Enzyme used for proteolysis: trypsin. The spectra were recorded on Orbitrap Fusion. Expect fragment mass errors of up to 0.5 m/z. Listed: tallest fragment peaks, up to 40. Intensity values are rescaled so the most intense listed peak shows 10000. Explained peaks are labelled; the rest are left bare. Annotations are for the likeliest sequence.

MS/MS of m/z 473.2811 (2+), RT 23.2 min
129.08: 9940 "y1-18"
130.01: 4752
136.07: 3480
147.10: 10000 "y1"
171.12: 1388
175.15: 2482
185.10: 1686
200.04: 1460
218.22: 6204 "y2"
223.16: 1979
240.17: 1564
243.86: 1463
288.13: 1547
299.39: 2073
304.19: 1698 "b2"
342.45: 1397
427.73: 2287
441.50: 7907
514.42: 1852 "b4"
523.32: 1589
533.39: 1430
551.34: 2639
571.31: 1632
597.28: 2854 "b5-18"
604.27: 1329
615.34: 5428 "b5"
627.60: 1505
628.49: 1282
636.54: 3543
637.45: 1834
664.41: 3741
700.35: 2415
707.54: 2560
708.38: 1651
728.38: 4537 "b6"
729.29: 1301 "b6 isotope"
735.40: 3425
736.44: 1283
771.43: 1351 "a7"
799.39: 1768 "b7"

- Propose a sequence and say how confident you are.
  M(ox)RPITLAK
ID confidence: 99%

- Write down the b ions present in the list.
  b2, b4, b5, b6 and b7.